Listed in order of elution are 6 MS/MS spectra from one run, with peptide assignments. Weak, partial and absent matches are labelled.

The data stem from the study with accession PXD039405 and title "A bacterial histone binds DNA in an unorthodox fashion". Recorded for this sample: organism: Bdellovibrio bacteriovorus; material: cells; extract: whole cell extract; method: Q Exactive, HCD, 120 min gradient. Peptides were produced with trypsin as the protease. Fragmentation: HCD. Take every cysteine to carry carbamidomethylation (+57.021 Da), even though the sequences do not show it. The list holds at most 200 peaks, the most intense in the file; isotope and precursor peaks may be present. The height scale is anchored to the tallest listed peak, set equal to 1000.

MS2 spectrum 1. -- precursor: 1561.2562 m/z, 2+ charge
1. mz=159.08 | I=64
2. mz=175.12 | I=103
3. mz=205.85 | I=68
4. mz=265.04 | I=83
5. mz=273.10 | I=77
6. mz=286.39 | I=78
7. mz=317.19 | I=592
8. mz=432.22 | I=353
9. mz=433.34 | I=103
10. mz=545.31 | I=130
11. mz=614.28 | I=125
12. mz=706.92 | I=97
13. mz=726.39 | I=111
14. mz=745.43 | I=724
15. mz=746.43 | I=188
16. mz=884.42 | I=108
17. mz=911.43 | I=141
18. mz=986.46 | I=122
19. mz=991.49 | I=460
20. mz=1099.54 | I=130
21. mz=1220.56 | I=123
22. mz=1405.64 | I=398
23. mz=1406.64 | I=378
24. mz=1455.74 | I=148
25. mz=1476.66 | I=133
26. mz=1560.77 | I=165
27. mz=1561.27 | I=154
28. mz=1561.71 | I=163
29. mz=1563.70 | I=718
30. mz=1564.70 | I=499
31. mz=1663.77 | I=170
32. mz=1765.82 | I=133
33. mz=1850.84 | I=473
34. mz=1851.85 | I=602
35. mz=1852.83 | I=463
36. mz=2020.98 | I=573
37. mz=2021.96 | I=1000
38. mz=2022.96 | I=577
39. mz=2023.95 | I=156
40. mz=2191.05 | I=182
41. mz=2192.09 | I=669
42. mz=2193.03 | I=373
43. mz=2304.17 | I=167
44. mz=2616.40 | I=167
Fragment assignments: [(175.12, "y1 +R"), (317.19, "y3 +AA"), (432.22, "y4 +D"), (545.31, "y5 +I"), (745.43, "y7 +SL"), (991.49, "y9 +MD"), (1220.56, "y11 +ND"), (1405.64, "y13 +GQ"), (1476.66, "y14 +A"), (1563.70, "y15 +S"), (1850.84, "y18 +STV"), (2020.98, "y20 +GI"), (2191.05, "y22 +GI"), (2304.17, "y23 +L"), (614.28, "b7"), (986.46, "b11"), (1099.54, "b12 +I"), (911.43, "b10-H2O"), (746.43, "y7 M+1"), (1406.64, "y13 M+1"), (1564.70, "y15 M+1"), (1851.85, "y18 M+1"), (2021.96, "y20 M+1"), (2022.96, "y20 M+2"), (2023.95, "y20 M+3")]
First choice: GPSLSGDMALGIGISTVSAGQNDMDSLIDAAR via the M+2 peak
Estimated confidence: very strong, 99%
Calculated mass: 3118.4911 Da

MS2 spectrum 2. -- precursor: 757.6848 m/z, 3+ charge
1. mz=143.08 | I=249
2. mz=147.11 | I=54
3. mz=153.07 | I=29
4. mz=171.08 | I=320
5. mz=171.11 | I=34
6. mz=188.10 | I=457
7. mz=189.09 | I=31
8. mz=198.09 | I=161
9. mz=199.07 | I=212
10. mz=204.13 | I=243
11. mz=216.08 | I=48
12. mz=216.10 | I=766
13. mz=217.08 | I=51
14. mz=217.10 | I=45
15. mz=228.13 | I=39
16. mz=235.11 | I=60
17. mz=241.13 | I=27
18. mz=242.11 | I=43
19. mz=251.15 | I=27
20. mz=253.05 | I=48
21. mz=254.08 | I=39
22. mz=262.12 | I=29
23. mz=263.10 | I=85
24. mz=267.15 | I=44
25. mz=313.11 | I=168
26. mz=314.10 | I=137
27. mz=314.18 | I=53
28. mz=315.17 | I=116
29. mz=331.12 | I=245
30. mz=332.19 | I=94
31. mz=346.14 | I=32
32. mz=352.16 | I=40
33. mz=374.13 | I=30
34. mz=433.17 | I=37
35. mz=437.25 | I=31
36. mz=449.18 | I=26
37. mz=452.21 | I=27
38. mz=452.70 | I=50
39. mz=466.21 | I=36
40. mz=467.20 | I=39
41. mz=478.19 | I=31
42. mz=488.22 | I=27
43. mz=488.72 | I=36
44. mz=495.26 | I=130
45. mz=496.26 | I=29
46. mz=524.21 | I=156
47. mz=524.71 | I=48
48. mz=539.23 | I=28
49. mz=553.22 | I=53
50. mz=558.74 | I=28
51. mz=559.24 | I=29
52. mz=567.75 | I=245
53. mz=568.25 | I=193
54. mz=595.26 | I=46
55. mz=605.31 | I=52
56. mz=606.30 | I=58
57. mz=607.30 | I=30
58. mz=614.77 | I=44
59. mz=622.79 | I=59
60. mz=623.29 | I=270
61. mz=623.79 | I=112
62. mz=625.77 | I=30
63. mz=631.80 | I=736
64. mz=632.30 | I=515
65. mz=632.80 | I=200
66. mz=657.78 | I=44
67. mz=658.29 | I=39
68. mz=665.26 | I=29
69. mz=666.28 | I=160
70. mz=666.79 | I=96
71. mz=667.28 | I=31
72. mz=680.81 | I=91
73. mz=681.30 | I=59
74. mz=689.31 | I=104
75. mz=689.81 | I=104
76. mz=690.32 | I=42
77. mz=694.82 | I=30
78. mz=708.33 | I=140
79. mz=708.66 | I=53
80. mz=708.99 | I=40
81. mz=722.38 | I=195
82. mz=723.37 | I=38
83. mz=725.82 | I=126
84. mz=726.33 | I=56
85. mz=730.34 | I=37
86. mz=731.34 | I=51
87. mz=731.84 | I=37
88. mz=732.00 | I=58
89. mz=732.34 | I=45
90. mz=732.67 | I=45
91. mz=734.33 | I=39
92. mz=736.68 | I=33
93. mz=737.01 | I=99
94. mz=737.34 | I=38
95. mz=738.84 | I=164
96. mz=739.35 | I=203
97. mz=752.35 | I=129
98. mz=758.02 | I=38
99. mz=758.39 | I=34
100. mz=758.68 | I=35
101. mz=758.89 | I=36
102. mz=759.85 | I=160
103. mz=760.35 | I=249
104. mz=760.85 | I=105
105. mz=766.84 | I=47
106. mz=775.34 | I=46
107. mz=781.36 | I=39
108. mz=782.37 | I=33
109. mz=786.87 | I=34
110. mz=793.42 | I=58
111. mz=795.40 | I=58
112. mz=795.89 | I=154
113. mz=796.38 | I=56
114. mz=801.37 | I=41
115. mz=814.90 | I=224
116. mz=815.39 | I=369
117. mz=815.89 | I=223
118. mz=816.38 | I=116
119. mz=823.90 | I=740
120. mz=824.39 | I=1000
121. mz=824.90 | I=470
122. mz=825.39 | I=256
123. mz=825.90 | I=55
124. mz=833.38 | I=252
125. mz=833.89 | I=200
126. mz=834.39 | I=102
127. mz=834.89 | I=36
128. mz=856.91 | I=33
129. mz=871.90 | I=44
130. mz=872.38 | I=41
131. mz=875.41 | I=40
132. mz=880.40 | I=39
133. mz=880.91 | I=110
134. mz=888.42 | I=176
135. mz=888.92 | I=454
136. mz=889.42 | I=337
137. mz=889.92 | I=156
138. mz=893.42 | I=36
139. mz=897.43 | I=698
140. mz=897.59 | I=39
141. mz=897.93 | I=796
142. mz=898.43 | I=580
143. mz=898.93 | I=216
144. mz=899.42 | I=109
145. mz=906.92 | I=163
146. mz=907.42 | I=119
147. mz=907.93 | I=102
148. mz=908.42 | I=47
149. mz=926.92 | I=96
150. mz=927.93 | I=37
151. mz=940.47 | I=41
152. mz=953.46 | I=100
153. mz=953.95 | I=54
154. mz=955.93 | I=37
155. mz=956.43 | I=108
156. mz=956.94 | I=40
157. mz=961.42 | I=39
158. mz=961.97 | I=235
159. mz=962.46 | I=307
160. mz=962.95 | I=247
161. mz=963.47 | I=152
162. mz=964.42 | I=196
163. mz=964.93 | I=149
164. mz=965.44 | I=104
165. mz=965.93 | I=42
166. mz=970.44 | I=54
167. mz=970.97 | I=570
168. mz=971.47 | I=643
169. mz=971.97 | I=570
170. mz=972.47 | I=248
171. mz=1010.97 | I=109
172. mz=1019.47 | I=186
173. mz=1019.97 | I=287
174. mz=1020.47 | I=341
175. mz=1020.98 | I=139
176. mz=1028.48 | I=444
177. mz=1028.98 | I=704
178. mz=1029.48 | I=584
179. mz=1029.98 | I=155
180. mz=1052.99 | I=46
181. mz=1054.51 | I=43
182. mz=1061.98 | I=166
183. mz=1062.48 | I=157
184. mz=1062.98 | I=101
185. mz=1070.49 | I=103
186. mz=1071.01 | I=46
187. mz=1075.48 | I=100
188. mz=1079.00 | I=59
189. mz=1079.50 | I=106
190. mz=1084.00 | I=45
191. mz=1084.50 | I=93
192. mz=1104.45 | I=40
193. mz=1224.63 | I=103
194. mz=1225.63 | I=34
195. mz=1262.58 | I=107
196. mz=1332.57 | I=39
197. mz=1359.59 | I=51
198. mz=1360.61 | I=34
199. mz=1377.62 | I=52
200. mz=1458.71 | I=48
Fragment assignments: [(147.11, "y1 +K"), (204.13, "y2 +G"), (332.19, "y3 +Q"), (495.26, "y4 +Y"), (722.38, "y6 +VQ"), (793.42, "y7 +A"), (940.47, "y8 +F"), (1224.63, "y11 +GLN"), (1377.62, "y12 +D(+37.96)"), (689.31, "y12++"), (738.84, "y13++ +V"), (795.40, "y14++ +L"), (823.90, "y15++ +G"), (897.43, "y16++ +F"), (970.97, "y17++ +F"), (1028.48, "y18++ +D"), (1079.00, "y19++ +T"), (216.10, "b2 +NT"), (331.12, "b3 +D"), (478.19, "b4 +F"), (1104.45, "b10"), (314.18, "y3-H2O"), (315.17, "y3-NH3"), (606.30, "y5-NH3"), (1359.59, "y12-H2O"), (1360.61, "y12-NH3"), (680.81, "y12-NH3++"), (1458.71, "y13-H2O"), (730.34, "y13-NH3++"), (786.87, "y14-NH3++"), (814.90, "y15-H2O++"), (815.39, "y15-NH3++"), (888.42, "y16-H2O++"), (888.92, "y16-NH3++"), (961.97, "y17-H2O++"), (962.46, "y17-NH3++"), (1019.47, "y18-H2O++"), (1019.97, "y18-NH3++"), (1070.49, "y19-NH3++"), (198.09, "b2-H2O"), (199.07, "b2-NH3"), (313.11, "b3-H2O"), (314.10, "b3-NH3"), (665.26, "b6-NH3"), (188.10, "a2"), (171.11, "int GL"), (189.09, "int TD-CO"), (217.08, "int TD"), (228.13, "int LN"), (235.11, "int DF-CO"), (262.12, "int NF"), (263.10, "int DF"), (352.16, "int FFG"), (217.10, "b2 M+1"), (496.26, "y4 M+1"), (607.30, "y5-NH3 M+1"), (689.81, "y12++ M+1"), (690.32, "y12++ M+2"), (739.35, "y13++ M+1"), (815.89, "y15-NH3++ M+1"), (824.39, "y15++ M+1"), (824.90, "y15++ M+2"), (889.42, "y16-NH3++ M+1"), (889.92, "y16-NH3++ M+2"), (897.93, "y16++ M+1"), (898.43, "y16++ M+2"), (898.93, "y16++ M+3"), (971.47, "y17++ M+1"), (971.97, "y17++ M+2"), (972.47, "y17++ M+3"), (1020.47, "y18-NH3++ M+1"), (1020.98, "y18-NH3++ M+2"), (1028.98, "y18++ M+1"), (1029.48, "y18++ M+2"), (1029.98, "y18++ M+3"), (1079.50, "y19++ M+1"), (1225.63, "y11 M+1")]
First choice: NTDFFGLVDGLNFAVQYQGK with a potassium ion in place of a proton (+37.956 Da); the site is not settled
Estimated confidence: strong, 90%

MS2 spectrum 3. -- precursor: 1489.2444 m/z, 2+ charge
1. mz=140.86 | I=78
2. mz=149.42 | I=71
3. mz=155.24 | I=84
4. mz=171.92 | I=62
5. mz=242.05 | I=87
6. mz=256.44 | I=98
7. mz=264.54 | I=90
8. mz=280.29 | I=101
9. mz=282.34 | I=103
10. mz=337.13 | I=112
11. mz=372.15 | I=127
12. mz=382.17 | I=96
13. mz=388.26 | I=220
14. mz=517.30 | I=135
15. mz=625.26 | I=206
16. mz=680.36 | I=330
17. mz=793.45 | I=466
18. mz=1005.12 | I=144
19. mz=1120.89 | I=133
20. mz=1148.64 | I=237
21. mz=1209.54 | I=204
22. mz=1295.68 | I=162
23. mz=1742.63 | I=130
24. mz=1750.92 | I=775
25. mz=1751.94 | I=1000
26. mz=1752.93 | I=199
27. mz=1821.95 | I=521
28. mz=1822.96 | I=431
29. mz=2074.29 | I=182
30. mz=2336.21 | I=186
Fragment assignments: [(388.26, "y4"), (517.30, "y5 +E"), (680.36, "y6 +Y"), (793.45, "y7 +L"), (1148.64, "y11"), (1295.68, "y12 +F"), (1750.92, "y16"), (1821.95, "y17 +A"), (382.17, "b4-NH3"), (625.26, "b6-NH3"), (1209.54, "b12-NH3"), (372.15, "int QEN"), (1751.94, "y16 M+1"), (1752.93, "y16 M+2"), (1822.96, "y17 M+1")]
First choice: QAAQENPTDSLAPNLMFNAAVLYEALGK via the M+1 peak
Estimated confidence: strong, 85%
Calculated mass: 2975.4699 Da

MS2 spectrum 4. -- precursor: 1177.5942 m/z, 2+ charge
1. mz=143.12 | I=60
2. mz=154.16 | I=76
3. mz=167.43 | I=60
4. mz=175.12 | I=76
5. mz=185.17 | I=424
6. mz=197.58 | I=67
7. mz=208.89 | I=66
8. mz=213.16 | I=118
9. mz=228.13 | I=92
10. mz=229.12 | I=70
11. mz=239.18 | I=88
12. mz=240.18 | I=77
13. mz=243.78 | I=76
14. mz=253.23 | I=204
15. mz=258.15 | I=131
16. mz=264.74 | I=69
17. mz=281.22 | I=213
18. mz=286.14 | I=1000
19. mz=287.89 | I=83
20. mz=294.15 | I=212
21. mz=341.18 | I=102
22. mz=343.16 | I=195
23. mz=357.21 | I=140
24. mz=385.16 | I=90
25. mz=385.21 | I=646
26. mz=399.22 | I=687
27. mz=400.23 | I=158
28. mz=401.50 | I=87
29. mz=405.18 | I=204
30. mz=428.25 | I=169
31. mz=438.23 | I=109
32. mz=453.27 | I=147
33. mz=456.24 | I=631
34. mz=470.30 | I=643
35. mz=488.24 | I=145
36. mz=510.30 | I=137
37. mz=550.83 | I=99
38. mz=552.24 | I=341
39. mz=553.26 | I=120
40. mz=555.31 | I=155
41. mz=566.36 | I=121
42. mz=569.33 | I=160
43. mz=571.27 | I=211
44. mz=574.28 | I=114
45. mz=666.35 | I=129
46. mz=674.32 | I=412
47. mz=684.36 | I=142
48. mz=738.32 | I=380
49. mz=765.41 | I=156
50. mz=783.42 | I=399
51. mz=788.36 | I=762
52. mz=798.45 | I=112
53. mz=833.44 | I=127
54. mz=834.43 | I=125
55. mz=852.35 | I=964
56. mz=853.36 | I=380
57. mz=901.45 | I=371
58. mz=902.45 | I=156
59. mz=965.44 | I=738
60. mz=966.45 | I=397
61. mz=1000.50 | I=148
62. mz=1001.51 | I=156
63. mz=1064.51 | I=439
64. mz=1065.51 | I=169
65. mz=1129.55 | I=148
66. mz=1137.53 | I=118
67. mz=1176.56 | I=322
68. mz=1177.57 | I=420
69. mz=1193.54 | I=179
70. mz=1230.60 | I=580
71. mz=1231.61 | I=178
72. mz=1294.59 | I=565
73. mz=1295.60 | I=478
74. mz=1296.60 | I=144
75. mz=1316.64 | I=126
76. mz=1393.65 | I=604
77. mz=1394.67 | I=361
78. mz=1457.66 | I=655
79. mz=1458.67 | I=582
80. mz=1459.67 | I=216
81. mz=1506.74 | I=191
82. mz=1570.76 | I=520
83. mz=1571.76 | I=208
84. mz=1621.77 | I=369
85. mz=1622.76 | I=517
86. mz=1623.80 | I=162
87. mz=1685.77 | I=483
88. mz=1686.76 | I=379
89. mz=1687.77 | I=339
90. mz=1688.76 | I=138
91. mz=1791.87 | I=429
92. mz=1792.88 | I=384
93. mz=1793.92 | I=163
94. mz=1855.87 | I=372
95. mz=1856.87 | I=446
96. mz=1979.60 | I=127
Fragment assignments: [(294.15, "y2 +M(+15.99)K"), (552.24, "y4 +EE"), (738.32, "y5 +W"), (852.35, "y6 +N"), (965.44, "y7 +I"), (1064.51, "y8 +V"), (1193.54, "y9 +E"), (1294.59, "y10 +T"), (1457.66, "y11 +Y"), (1570.76, "y12 +L"), (1685.77, "y13 +D"), (1855.87, "y15 +GL"), (213.16, "b2 +LV"), (385.21, "b4 +DG"), (555.31, "b6 +LG"), (783.42, "b8 +LD"), (405.18, "y3-H2O"), (788.36, "y6-CH4SO"), (901.45, "y7-CH4SO"), (1000.50, "y8-CH4SO"), (1129.55, "y9-CH4SO"), (1230.60, "y10-CH4SO"), (1393.65, "y11-CH4SO"), (1506.74, "y12-CH4SO"), (1621.77, "y13-CH4SO"), (765.41, "b8-H2O"), (185.17, "a2"), (357.21, "a4"), (228.13, "int GLG"), (286.14, "int DGL"), (343.16, "int DGLG"), (399.22, "int LGLD"), (456.24, "int EVIN"), (400.23, "int LGLD M+1"), (853.36, "y6 M+1"), (902.45, "y7-CH4SO M+1"), (966.45, "y7 M+1"), (1001.51, "y8-CH4SO M+1"), (1231.61, "y10-CH4SO M+1"), (1295.60, "y10 M+1"), (1296.60, "y10 M+2"), (1394.67, "y11-CH4SO M+1"), (1458.67, "y11 M+1"), (1459.67, "y11 M+2"), (1571.76, "y12 M+1"), (1622.76, "y13-CH4SO M+1"), (1686.76, "y13 M+1"), (1687.77, "y13 M+2"), (1856.87, "y15 M+1")]
First choice: LVDGLGLDLYTEVINWEEM(+15.99)K via the M+1 peak
Estimated confidence: strong, 90%
Calculated mass: 2352.1559 Da

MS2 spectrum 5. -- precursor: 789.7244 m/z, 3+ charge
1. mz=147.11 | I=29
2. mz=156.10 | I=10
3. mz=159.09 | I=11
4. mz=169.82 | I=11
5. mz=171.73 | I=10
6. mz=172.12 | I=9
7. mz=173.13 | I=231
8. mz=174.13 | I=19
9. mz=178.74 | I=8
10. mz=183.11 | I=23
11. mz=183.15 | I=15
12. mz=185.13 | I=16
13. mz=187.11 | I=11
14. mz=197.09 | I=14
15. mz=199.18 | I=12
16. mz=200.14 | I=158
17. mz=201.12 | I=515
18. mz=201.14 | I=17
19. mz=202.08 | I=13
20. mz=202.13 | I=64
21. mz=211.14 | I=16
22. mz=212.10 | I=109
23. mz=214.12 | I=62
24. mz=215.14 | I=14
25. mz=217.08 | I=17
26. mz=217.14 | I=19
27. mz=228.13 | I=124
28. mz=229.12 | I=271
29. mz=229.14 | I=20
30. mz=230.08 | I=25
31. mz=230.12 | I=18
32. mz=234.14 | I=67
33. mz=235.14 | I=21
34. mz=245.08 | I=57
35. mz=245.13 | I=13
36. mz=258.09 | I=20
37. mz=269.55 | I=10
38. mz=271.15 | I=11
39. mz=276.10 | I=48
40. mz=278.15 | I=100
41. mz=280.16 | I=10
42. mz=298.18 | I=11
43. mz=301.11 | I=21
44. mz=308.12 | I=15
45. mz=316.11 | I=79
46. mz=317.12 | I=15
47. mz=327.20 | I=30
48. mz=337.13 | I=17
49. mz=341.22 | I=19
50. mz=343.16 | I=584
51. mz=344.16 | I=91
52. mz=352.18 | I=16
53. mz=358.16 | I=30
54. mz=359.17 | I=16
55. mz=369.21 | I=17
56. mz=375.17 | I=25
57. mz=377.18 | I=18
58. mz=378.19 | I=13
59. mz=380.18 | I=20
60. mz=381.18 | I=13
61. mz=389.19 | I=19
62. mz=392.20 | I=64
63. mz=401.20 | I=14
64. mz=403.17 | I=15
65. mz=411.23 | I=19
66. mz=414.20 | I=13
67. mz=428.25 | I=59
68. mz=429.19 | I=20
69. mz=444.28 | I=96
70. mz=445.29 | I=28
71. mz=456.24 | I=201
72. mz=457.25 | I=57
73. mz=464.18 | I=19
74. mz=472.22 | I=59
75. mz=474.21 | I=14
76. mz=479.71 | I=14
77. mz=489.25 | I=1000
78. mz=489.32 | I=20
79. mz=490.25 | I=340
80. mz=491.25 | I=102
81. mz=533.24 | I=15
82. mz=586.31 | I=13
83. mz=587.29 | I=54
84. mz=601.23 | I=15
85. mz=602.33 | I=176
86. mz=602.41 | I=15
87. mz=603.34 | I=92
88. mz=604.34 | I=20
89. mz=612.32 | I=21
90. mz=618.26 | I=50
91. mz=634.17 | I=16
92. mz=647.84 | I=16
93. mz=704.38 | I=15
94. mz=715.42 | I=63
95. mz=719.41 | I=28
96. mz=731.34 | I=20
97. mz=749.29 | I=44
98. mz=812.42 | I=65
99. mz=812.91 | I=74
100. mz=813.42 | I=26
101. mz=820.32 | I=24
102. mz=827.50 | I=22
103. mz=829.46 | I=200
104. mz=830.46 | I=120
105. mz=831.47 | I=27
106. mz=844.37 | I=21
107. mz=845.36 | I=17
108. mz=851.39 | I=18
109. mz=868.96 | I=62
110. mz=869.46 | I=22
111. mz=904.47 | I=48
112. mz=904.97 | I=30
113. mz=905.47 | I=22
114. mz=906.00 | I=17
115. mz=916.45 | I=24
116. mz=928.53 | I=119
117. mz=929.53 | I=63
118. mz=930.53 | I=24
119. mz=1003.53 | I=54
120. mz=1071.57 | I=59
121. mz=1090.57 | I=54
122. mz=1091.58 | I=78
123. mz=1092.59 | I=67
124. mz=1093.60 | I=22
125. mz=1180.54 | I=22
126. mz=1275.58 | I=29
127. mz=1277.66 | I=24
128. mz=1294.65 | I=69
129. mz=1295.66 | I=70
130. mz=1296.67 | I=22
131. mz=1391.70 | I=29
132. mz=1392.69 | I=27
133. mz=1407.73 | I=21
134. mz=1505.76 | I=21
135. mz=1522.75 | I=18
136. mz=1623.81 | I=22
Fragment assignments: [(147.11, "y1 +K"), (278.15, "y2 +M"), (392.20, "y3 +N"), (489.25, "y4 +P"), (245.13, "y4++"), (602.33, "y5 +I"), (715.42, "y6 +I"), (829.46, "y7 +N"), (928.53, "y8 +V"), (1091.58, "y9 +Y"), (1277.66, "y11 +DA"), (1391.70, "y12 +N"), (229.12, "b2 +DI"), (343.16, "b3 +N"), (456.24, "b4 +I"), (587.29, "b5 +M"), (731.34, "b7 +GS"), (1275.58, "b12"), (375.17, "y3-NH3"), (472.22, "y4-NH3"), (812.42, "y7-NH3"), (844.37, "b8-H2O"), (201.12, "a2"), (428.25, "a4"), (183.15, "int IP-CO"), (200.14, "int IN-CO"), (202.08, "int ND-CO"), (211.14, "int IP"), (212.10, "int PN"), (214.12, "int VN"), (228.13, "int IN"), (230.08, "int ND"), (258.09, "int MGS-H2O"), (276.10, "int MGS"), (301.11, "int NDA"), (327.20, "int VNI"), (341.22, "int INI"), (359.17, "int NIM"), (377.18, "int YVN"), (389.19, "int IMGS"), (464.18, "int NDAY"), (202.13, "a2 M+1"), (229.14, "int IN M+1"), (230.12, "b2 M+1"), (344.16, "b3 M+1"), (457.25, "b4 M+1"), (490.25, "y4 M+1"), (603.34, "y5 M+1"), (604.34, "y5 M+2"), (813.42, "y7-NH3 M+1"), (830.46, "y7 M+1"), (831.47, "y7 M+2"), (845.36, "b8-H2O M+1"), (929.53, "y8 M+1"), (930.53, "y8 M+2"), (1092.59, "y9 M+1"), (1093.60, "y9 M+2")]
First choice: DINIMGSMLNDAYVNIIPNMK via the M+1 peak
Estimated confidence: very strong, 98%
Calculated mass: 2365.1480 Da

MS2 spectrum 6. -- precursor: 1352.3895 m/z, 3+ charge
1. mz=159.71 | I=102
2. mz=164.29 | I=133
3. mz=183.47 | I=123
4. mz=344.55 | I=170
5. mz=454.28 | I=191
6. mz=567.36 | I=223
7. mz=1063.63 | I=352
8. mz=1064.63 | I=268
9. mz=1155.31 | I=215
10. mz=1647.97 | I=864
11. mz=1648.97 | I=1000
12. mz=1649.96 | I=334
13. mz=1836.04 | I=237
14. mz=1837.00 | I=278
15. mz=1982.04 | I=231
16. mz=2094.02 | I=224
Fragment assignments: [(454.28, "y4"), (567.36, "y5 +L"), (1063.63, "y10"), (1647.97, "y15"), (1836.04, "y17 +ST"), (1648.97, "y15 M+1")]
First choice: ITPNDLGGGTFSITN(+0.98)GGVFGSLLSTPILNFPQSAILGLHK
Estimated confidence: weak, 45%
Not ruled out: ITPN(+0.98)DLGGGTFSITNGGVFGSLLSTPILNFPQSAILGLHK (very weak, 10%)